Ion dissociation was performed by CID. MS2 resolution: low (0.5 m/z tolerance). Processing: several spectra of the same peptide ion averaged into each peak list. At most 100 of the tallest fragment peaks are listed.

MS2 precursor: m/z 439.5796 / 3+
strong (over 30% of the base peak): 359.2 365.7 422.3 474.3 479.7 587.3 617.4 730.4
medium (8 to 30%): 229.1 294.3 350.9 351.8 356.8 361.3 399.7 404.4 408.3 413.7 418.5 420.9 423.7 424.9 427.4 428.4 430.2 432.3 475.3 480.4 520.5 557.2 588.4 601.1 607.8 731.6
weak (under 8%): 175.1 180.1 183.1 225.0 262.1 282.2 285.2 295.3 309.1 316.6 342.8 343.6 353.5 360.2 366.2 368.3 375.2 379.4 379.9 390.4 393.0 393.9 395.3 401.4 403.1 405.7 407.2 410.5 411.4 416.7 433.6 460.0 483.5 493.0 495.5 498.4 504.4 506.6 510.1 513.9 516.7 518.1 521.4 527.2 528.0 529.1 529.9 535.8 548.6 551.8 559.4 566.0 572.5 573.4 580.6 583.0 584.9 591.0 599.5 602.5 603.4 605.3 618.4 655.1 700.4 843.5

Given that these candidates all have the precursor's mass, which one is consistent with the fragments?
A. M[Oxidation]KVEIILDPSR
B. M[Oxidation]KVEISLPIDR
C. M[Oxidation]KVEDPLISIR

Answer: A

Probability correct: 99%
Fragment ions:
m/z 474.3: y4
m/z 422.3: b7++
m/z 587.3: y5
m/z 479.7: b8++
m/z 730.4: b6
m/z 359.2: y3
m/z 365.7: b6++
m/z 617.4: b5
m/z 294.3: y5++
m/z 350.9: y6++
m/z 731.6: b6 13C
m/z 413.7: b7-NH3++ or b7-H2O++
m/z 588.4: y5 13C
m/z 475.3: y4 13C
m/z 356.8: b6-H2O++
m/z 360.2: y3 13C
m/z 843.5: b7
m/z 618.4: b5 13C
m/z 175.1: y1
m/z 375.2: b3
m/z 262.1: y2
m/z 700.4: y6